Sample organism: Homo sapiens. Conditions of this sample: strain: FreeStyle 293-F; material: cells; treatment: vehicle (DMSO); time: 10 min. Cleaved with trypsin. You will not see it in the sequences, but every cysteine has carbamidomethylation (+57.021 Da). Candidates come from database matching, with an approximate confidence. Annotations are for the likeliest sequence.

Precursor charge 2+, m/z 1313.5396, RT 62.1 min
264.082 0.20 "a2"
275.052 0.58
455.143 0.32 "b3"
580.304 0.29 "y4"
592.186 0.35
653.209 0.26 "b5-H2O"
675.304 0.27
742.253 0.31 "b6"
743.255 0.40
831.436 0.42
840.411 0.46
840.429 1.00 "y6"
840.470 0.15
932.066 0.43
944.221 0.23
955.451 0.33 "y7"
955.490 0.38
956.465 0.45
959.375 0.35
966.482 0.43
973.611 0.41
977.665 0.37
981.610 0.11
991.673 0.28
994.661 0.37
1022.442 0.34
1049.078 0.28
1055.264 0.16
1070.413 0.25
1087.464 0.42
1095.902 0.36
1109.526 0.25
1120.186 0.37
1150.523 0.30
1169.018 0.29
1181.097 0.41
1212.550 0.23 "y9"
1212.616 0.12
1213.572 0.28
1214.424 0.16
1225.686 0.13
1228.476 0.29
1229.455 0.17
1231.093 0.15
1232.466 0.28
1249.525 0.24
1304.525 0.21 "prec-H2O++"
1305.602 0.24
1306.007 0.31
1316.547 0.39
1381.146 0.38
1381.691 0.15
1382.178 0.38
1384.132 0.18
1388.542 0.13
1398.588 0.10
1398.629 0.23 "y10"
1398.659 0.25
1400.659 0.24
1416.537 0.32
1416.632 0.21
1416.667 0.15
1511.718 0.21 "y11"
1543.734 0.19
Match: MCYTDADEELWQEDPYEYIR
Posterior probability: 90%
Modifications: only the fixed ones; Calculated mass: 2625.0676 Da; Explained intensity: 19%; Cleavages seen: 8 of 19; Protein's organism: Homo sapiens